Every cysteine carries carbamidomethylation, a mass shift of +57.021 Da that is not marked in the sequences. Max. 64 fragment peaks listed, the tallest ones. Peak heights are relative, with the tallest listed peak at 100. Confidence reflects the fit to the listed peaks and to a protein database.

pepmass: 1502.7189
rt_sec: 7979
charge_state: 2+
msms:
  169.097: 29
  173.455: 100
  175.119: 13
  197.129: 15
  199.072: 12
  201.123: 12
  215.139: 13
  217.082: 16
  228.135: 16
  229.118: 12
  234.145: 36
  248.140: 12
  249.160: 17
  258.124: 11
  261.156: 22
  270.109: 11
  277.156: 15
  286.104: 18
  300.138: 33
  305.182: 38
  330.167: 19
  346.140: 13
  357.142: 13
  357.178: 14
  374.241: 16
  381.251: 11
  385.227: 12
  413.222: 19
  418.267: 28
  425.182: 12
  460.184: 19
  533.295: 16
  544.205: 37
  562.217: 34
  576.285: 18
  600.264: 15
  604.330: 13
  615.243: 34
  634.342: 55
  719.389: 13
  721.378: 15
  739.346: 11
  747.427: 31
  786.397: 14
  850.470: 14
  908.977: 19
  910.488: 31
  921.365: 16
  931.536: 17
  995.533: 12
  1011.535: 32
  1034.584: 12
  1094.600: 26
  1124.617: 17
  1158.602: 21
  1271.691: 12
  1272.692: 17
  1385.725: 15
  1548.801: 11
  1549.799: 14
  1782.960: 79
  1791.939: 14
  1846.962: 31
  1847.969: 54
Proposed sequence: QFSDTASNSQYAGVYNFLTYITDIASK [very likely]
Molecular formula: C135H198N32O46
Matched intensity: 36%
Cleavages seen: 12 of 26
Source protein: Uncharacterized protein (HMPREF0397_1246, D5RDG1)
Residues: 61-87
Precursor neutral mass: 3003.423 Da
Ion assignments: 234.145 (y2), 305.182 (y3), 418.267 (y4), 533.295 (y5), 634.342 (y6), 747.427 (y7), 910.488 (y8), 1011.535 (y9), 1124.617 (y10), 1271.691 (y11), 1385.725 (y12), 1548.801 (y13), 258.124 (b2-H2O), 346.140 (b3-NH3), 460.184 (b4-H2O), 562.217 (b5-NH3), 921.365 (b9-NH3), 248.140 (a2), 228.135 (internal-AGV), 330.167 (internal-ITD), 425.182 (internal-YNF), 1272.692 (y11 M+1), 1549.799 (y13 M+1)

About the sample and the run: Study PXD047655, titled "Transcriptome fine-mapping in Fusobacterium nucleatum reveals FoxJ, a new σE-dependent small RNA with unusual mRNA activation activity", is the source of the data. The sample was obtained from Fusobacterium nucleatum subsp. nucleatum ATCC 23726. Sample details: strain: ATCC 23726; material: cells; genome: NZ_CP028109.1. The sample was digested using trypsin. The fragmentation method was HCD, and the measurements were made on Orbitrap Fusion.